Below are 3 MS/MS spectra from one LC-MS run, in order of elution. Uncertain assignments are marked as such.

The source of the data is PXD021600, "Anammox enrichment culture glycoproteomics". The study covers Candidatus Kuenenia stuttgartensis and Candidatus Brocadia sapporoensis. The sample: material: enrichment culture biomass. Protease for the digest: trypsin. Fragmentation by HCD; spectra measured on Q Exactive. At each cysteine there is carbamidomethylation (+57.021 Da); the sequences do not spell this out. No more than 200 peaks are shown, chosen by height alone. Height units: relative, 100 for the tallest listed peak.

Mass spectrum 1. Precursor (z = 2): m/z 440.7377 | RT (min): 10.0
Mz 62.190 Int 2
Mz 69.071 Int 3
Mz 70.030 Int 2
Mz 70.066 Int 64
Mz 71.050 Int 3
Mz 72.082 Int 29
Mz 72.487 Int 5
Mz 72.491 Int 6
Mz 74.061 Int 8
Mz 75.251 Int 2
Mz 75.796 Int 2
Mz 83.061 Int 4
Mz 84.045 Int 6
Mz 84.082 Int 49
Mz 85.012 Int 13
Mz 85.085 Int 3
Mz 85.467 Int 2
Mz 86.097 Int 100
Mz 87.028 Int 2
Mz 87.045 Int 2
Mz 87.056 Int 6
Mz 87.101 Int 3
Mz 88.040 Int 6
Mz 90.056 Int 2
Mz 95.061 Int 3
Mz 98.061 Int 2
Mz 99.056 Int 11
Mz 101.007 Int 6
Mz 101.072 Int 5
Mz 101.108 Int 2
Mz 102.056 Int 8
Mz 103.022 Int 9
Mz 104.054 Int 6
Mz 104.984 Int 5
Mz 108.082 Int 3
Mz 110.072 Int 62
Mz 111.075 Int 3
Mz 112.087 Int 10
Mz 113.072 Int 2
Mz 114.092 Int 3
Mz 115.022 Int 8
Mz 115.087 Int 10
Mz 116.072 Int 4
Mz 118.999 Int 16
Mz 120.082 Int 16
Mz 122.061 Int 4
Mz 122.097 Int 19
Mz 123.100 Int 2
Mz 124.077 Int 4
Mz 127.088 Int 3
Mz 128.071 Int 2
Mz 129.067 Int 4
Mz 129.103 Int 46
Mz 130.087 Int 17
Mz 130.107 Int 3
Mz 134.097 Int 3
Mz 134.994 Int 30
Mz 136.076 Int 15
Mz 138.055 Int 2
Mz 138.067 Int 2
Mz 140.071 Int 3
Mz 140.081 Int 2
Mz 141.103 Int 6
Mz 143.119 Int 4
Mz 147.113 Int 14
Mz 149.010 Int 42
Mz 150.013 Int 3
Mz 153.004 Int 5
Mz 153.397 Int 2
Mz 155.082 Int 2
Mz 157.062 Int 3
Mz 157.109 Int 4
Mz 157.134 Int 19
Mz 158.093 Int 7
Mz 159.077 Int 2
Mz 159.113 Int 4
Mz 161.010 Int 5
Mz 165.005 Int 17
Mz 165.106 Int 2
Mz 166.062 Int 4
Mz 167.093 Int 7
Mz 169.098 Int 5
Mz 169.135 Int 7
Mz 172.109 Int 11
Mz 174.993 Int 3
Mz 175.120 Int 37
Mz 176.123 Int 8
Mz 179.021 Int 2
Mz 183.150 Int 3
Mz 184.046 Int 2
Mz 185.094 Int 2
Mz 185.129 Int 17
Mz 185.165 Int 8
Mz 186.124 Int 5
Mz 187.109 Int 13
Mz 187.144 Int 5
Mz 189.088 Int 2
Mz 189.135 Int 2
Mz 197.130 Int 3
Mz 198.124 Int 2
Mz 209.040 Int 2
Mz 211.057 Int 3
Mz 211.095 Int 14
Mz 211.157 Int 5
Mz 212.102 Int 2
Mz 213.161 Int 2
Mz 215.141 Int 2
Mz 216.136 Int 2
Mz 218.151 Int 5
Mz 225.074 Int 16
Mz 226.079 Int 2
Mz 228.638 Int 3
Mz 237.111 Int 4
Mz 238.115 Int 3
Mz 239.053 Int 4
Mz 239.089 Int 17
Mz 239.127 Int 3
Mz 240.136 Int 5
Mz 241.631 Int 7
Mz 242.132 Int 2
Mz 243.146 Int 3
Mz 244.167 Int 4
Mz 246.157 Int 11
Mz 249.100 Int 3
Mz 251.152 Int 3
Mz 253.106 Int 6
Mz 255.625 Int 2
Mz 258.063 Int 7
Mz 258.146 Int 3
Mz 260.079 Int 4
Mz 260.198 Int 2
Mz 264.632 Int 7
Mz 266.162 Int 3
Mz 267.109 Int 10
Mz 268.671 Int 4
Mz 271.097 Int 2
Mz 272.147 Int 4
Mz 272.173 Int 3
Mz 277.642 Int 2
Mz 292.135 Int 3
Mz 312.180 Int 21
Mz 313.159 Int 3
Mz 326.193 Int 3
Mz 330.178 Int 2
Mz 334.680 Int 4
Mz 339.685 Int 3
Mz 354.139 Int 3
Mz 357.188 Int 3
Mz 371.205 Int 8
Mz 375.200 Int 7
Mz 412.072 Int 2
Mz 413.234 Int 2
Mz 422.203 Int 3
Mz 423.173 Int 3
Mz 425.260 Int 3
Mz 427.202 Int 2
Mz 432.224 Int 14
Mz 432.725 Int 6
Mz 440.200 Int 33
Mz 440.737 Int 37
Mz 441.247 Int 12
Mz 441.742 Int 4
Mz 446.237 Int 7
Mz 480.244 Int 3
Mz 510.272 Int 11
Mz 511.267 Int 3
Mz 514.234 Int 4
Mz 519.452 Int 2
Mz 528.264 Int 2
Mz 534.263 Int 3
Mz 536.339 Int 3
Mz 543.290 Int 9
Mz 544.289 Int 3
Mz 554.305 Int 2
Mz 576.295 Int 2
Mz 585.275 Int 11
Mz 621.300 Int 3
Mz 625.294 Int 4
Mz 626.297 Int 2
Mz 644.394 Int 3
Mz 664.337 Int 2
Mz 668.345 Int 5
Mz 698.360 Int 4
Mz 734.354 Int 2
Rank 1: unidentified

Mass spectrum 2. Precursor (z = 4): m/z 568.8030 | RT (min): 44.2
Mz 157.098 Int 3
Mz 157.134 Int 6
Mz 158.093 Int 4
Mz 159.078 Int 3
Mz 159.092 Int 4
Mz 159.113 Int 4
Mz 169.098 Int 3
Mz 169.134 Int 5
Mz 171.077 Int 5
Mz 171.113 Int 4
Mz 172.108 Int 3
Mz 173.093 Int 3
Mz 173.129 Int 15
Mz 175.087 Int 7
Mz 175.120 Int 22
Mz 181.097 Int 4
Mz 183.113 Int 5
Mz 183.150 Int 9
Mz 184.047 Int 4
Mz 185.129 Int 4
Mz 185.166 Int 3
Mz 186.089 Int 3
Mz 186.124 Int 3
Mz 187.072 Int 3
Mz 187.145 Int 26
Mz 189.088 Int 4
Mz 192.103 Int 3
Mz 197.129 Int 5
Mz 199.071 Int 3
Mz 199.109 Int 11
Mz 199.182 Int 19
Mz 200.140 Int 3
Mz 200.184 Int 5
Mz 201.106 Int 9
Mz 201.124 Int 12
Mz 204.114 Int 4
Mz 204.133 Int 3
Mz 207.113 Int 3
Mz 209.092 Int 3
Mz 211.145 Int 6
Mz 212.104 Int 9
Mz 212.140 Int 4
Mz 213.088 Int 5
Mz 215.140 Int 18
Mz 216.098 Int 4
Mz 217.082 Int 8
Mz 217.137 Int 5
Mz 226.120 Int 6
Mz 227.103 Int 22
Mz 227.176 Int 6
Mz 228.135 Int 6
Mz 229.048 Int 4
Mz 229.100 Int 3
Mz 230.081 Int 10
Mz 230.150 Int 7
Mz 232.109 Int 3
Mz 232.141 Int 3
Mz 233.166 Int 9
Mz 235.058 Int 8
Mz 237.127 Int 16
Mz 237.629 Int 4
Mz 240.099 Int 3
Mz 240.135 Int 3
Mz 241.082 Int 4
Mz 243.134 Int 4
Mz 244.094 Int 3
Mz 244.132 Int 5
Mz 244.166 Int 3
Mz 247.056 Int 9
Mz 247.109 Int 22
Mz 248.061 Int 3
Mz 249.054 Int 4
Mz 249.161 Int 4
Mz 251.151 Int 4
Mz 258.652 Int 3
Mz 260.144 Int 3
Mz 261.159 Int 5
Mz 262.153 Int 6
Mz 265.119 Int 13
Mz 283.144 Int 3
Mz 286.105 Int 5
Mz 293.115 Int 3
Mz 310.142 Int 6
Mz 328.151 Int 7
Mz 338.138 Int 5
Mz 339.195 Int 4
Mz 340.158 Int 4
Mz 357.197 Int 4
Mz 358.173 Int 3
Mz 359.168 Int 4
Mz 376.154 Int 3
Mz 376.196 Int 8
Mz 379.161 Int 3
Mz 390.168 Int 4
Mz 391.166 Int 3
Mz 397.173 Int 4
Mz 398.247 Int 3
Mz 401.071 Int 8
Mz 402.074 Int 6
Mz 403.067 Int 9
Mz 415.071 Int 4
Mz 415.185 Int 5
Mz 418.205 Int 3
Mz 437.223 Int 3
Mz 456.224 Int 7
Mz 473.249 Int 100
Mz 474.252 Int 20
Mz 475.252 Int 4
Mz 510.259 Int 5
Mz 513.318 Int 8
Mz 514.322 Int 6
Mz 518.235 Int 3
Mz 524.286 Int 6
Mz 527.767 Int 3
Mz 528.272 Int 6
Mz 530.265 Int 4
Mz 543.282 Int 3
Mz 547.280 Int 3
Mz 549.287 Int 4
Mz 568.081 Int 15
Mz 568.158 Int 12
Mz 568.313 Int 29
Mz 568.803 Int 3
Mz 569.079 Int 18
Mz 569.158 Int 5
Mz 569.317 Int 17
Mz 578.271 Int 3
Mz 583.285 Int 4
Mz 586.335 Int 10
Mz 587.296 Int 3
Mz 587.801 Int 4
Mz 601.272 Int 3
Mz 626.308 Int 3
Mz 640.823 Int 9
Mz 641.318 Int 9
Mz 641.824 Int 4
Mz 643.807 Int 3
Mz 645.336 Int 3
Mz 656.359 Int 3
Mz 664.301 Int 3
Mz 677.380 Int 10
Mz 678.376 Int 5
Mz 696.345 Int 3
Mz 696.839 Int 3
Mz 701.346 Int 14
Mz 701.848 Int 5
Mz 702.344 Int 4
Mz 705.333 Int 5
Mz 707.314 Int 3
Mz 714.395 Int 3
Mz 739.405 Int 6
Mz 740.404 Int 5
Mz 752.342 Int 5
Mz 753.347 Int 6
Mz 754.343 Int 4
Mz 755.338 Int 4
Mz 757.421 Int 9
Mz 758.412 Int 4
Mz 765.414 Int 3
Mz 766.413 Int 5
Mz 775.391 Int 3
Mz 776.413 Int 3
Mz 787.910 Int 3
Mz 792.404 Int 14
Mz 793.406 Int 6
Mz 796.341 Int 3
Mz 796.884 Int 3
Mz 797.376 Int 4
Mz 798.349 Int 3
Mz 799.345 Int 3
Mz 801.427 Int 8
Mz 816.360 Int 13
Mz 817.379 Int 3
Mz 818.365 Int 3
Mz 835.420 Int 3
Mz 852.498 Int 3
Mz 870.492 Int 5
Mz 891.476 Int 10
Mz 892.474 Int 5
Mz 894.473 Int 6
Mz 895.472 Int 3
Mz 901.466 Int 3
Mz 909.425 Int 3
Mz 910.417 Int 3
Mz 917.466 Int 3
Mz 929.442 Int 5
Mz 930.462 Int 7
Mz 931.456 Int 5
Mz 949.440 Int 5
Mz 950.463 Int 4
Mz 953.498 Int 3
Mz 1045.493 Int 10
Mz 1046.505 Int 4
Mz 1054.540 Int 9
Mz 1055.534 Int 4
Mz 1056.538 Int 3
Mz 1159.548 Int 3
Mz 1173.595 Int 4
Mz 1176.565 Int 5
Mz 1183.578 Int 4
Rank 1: ITKPETSIPMKDESQIPNSR at M+1
Posterior probability: 0.99
Monoisotopic mass: 2270.1576 Da; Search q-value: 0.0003; Protein match: Protein GrpE (grpE, Q1Q022)
Fragment ions:
158.093 → y1-NH3
175.120 → y1
187.145 → a2
197.129 → b2-H2O
215.140 → b2
237.127 → y4++
237.629 → y4++ isotope
262.153 → y2
310.142 → internal PET-H2O
328.151 → internal PET
357.197 → internal PMK
359.168 → y3-NH3
376.196 → y3
415.185 → internal PETS
456.224 → y4-NH3
473.249 → y4
474.252 → y4 isotope
475.252 → y4 2nd isotope
528.272 → internal PETSI
586.335 → y5
587.296 → y10++
587.801 → y10++ isotope
601.272 → internal PMKDE
643.807 → y11-H2O++
701.346 → y12++
701.848 → y12++ isotope
702.344 → y12++ 2nd isotope
714.395 → y6
739.405 → b7-H2O
740.404 → b7-H2O isotope
757.421 → b7
792.404 → y14-H2O++
801.427 → y7
852.498 → b8-H2O
870.492 → b8
930.462 → y8
1045.493 → y9
1046.505 → y9 isotope
1173.595 → y10

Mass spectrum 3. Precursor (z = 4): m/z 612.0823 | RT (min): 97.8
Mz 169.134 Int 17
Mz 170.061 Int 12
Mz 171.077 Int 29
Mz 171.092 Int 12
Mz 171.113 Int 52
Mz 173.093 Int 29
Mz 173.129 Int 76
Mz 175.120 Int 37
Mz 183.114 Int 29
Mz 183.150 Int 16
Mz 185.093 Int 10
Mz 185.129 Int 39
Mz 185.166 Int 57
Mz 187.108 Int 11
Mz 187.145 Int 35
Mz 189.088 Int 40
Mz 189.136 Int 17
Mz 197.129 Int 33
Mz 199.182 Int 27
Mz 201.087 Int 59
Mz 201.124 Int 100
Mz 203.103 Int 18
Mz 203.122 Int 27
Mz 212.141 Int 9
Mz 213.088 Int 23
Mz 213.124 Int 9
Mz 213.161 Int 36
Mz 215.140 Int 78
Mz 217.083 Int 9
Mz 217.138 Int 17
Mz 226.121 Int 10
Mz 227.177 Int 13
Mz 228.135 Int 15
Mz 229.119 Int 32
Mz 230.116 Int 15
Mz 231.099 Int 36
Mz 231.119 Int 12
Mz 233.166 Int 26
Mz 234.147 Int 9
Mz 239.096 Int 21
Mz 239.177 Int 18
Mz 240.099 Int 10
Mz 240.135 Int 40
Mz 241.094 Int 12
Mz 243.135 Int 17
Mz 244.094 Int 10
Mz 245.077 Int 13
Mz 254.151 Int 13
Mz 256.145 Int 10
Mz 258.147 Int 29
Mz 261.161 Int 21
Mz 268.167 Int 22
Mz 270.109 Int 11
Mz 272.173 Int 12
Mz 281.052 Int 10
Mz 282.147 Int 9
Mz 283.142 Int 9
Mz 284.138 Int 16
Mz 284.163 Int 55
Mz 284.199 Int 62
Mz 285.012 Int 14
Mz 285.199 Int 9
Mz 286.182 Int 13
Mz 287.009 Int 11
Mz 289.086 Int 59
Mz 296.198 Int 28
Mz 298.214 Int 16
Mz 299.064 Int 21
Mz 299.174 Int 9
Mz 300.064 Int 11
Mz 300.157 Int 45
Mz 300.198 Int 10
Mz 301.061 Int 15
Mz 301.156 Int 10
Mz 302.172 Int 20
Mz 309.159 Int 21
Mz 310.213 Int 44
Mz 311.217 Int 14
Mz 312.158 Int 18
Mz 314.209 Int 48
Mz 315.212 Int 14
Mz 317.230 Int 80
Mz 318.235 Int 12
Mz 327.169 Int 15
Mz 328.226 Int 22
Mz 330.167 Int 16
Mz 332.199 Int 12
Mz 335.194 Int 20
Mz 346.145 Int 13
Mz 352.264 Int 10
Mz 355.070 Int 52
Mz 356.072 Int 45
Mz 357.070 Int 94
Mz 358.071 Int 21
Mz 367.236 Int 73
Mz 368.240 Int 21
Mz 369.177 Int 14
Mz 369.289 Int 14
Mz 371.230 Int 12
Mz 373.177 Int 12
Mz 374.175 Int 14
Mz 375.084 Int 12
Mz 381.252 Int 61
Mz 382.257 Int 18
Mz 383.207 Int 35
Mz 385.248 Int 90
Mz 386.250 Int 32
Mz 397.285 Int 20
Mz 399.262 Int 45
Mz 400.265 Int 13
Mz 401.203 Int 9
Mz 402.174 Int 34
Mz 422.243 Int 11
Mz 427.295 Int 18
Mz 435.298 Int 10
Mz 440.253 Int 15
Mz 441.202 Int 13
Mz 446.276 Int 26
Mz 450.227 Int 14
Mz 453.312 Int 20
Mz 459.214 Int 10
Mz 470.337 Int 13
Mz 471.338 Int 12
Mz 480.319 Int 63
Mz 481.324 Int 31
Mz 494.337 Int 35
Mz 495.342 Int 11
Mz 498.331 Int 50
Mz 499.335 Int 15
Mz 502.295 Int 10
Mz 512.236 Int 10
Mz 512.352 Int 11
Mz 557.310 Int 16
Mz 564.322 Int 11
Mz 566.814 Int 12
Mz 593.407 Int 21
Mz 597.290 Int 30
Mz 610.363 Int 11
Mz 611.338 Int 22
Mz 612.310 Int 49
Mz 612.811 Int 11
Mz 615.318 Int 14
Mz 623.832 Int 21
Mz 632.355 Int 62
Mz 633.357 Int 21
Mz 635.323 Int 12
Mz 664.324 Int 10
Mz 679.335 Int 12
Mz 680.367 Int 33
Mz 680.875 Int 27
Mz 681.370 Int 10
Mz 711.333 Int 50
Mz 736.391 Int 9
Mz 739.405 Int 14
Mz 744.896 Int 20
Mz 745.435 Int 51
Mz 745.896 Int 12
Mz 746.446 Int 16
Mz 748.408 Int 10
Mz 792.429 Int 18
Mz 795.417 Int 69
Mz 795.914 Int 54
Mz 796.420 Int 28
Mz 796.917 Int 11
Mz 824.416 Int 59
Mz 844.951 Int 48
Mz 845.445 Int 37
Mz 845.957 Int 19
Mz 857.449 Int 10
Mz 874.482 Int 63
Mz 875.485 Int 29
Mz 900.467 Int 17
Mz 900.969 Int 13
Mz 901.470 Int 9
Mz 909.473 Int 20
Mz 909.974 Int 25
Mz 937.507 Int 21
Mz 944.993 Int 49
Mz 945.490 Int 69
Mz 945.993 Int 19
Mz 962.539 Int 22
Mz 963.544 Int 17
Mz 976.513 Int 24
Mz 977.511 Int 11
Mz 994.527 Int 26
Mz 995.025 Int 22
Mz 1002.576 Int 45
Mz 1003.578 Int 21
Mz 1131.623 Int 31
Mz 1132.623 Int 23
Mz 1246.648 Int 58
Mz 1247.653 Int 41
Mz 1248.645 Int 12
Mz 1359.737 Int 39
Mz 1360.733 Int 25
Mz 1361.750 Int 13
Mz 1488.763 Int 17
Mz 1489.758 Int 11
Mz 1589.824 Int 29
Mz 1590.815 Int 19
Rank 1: GVTSIVAEVTELDEKEIWEK(me)R
Posterior probability: 0.55
Next best: GVTSIVAEVTELDEKEIWEKR(me), probability 0.30
The peaks do not settle the modification site.
Protein match: Putative acyl carrier protein (acpP, Q1Q2X6)
Fragment ions (best match):
175.120 → y1
240.135 → b3-H2O
258.147 → b3
282.147 → internal VAE-H2O
284.163 → internal TSI-H2O
284.199 → internal IVA
285.199 → internal IVA isotope
300.157 → internal VAE
302.172 → internal TSI
312.158 → internal EVT-H2O
317.230 → y2
318.235 → y2 isotope
327.169 → b4-H2O
330.167 → internal EVT
371.230 → internal KEI
373.177 → internal DEK
401.203 → internal AEVT
440.253 → b5-H2O
446.276 → y3
459.214 → internal EVTE
557.310 → y8-H2O++
610.363 → b7-H2O
623.832 → y9++
632.355 → y4
633.357 → y4 isotope
680.367 → y10++
680.875 → y10++ isotope
739.405 → b8-H2O
744.896 → y11++
745.435 → y5
795.417 → y12++
795.914 → y12++ isotope
796.420 → y12++ 2nd isotope
796.917 → y12++ 3rd isotope
844.951 → y13++
857.449 → y6-NH3
874.482 → y6
875.485 → y6 isotope
900.467 → y14-H2O++
900.969 → y14-H2O++ isotope
901.470 → y14-H2O++ 2nd isotope
909.473 → y14++
909.974 → y14++ isotope
944.993 → y15++
945.490 → y15++ isotope
945.993 → y15++ 2nd isotope
994.527 → y16++
995.025 → y16++ isotope
1002.576 → y7
1003.578 → y7 isotope
1131.623 → y8
1132.623 → y8 isotope
1246.648 → y9
1247.653 → y9 isotope
1359.737 → y10
1360.733 → y10 isotope
1488.763 → y11
1489.758 → y11 isotope
1589.824 → y12
1590.815 → y12 isotope